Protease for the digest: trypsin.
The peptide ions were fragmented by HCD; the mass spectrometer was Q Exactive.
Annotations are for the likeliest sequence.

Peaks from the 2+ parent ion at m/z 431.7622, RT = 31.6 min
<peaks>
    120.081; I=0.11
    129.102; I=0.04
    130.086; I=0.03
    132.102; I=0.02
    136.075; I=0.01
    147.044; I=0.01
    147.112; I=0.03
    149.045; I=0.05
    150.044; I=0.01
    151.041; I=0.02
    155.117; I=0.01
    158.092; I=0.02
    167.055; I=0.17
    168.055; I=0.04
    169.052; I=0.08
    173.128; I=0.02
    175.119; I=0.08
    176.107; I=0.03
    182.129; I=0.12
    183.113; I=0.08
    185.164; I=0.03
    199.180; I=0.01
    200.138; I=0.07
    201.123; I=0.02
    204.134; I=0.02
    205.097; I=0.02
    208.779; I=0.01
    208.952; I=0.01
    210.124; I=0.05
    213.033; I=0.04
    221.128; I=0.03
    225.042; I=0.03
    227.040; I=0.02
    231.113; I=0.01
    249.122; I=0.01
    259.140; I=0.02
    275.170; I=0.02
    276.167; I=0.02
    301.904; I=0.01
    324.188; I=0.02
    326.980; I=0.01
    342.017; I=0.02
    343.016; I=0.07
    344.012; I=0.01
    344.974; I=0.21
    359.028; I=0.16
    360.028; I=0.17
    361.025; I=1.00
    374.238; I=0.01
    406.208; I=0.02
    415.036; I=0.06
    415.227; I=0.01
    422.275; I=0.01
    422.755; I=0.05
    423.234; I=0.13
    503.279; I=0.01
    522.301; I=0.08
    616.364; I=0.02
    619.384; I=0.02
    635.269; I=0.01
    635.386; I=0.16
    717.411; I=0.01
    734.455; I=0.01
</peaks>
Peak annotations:
y1 +R 175.119
y2 +T 276.167
y3 +F 423.234
y4 +V 522.301
y5 +L 635.386
y6 +V 734.455
y1-NH3 158.092
y2-NH3 259.140
y3-NH3 406.208
b2-H2O 210.124
b3-NH3 324.188
b4-H2O 422.275
a2 200.138
parent-H2O(2+) 422.755
immonium F 120.081
Peptide call: QVLVFTR
Est. probability: 99%
Modified residues: none
Chemical formula: C40H67N11O10
Error: +3.0 ppm
Intensity explained: 23%
Bonds covered: 6 of 6
Precursor neutral mass: 861.510 Da